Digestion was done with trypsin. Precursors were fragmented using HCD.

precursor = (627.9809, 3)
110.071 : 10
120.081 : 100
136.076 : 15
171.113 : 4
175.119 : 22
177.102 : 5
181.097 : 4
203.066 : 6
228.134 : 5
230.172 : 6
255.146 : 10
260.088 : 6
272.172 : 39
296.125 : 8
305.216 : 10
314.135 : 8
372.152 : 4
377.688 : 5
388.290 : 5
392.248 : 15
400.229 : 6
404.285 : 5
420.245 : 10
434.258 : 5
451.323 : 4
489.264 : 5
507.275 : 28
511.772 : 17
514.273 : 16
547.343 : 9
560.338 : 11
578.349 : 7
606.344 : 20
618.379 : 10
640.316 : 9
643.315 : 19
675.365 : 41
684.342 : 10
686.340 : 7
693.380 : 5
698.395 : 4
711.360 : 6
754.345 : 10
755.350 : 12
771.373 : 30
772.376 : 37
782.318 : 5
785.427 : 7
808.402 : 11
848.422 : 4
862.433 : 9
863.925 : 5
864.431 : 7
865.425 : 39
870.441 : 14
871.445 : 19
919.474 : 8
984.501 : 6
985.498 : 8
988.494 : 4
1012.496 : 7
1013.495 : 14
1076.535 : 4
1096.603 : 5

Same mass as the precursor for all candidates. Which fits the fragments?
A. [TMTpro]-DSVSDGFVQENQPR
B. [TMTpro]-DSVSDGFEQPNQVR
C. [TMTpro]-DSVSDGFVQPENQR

[TMTpro]-DSVSDGFVQENQPR, listed as A.

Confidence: firm
Labelled peaks: immonium F (120.081); y1 (175.119); internal SD (203.066); internal VQ (228.134); y2-NH3 (255.146); internal SDG (260.088); y2 (272.172); intact tag (305.216); internal QEN (372.152); a1 (392.248); y3 (400.229); b1 (420.245); b2-H2O (489.264); b2 (507.275); y4 (514.273); a3 (578.349); b3 (606.344); y5 (643.315); b4-H2O (675.365); b4 (693.380); y6-NH3 (754.345); y6 (771.373); b5 (808.402); b6 (865.425); y7 (870.441); a7 (984.501); b7 (1012.496)